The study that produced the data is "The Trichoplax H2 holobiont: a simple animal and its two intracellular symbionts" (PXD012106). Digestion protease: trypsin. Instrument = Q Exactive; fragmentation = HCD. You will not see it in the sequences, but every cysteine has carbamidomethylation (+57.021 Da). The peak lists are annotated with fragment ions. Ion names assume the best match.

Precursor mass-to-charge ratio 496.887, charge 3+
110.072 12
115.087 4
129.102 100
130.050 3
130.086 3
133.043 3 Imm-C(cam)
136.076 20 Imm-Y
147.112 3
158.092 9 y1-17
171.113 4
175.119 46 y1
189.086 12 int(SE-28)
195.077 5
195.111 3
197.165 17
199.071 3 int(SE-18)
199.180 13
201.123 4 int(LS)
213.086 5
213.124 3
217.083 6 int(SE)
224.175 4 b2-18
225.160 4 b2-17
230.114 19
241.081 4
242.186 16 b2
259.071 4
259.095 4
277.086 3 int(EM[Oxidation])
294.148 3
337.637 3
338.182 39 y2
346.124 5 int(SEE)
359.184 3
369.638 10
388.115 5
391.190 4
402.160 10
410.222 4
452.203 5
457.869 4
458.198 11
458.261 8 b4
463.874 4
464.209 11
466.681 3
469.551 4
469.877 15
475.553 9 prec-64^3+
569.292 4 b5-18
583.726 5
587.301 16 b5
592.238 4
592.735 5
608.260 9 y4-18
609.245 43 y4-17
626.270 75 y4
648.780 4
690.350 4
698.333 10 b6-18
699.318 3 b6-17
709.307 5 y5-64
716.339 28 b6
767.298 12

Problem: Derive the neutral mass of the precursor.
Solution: Taking the proton mass 1.00728 off the m/z and then multiplying by 3 gives 1487.639 Da.

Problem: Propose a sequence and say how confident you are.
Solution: KLSEEEM[Oxidation]QCYR [99%]

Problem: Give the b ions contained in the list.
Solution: b2, b4, b5 and b6.

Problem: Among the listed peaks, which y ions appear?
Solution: y1, y2 and y4.

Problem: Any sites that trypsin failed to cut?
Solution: 1 skipped, after K1.

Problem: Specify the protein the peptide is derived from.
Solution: AB hydrolase-1 domain-containing protein (TRIADDRAFT_64295, B3S950, Trichoplax adhaerens), residues 191 to 201.